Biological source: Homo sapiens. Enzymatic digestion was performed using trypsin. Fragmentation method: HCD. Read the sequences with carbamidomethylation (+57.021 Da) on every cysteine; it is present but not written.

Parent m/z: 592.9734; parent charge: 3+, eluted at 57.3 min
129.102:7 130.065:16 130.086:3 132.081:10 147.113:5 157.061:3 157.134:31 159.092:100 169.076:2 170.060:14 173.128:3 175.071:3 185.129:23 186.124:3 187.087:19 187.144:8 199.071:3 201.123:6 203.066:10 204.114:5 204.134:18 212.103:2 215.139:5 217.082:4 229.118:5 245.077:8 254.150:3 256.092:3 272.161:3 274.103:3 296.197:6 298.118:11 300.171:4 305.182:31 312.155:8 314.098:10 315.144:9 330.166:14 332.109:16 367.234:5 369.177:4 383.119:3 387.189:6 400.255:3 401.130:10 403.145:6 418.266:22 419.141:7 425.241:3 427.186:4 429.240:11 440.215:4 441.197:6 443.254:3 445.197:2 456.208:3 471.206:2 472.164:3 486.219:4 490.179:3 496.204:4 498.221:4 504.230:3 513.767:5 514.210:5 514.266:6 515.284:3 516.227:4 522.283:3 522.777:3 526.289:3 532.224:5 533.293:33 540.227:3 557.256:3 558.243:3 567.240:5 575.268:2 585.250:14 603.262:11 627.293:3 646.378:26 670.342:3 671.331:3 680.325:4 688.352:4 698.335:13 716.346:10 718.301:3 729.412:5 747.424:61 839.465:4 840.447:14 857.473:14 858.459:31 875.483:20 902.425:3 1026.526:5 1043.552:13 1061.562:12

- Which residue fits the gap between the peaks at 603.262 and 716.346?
  The gap is 113.084, which matches leucine or isoleucine (L/I), residue mass 113.084.

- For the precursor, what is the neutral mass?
  Taking the proton mass 1.00728 off the m/z and then multiplying by 3 gives 1775.898 Da.

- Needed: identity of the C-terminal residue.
  That is lysine (K).

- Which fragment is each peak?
  129.102	y1-H2O+
130.086	y1-NH3+
147.113	y1+
157.134	a2+
159.092	W immonium
175.071	int. SD-CO
185.129	b2+
186.124	y2-H2O+
187.144	int. TL-CO
199.071	int. ES-H2O
201.123	y4-NH3++
203.066	int. SD
204.134	y2+
215.139	int. TL
217.082	int. ES
229.118	int. LD
245.077	int. DE
254.150	b3-H2O+
256.092	int. ASD-H2O
272.161	b3+
274.103	int. ASD
300.171	int. LW
305.182	y3+
312.155	int. ESL-H2O
314.098	int. SDE-H2O
315.144	int. WQ
330.166	int. ESL
332.109	int. SDE
369.177	b4-H2O+
387.189	b4+
400.255	y4-H2O+
403.145	int. ASDE
418.266	y4+
419.141	int. SDES
429.240	y8-H2O++
498.221	b5-H2O+
515.284	y5-H2O+
516.227	b5+
522.283	y9-H2O++
522.777	y9-NH3++
533.293	y5+
575.268	a6+
585.250	b6-H2O+
603.262	b6+
646.378	y6+
688.352	a7+
698.335	b7-H2O+
716.346	b7+
729.412	y7-H2O+
747.424	y7+
857.473	y8-H2O+
858.459	y8-NH3+
875.483	y8+
902.425	b8+
1043.552	y9-H2O+
1061.562	y9+

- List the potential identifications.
  LASDESLWQTLDLTGK
Match confidence: 99%

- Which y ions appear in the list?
  y1, y2, y3, y4, y5, y6, y7, y8 and y9.

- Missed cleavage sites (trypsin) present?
  No missed sites.

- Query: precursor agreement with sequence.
  The calculated m/z equals 592.9720; accordingly, the error equals +2.4 ppm.

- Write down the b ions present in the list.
  b2, b3, b4, b5, b6, b7 and b8.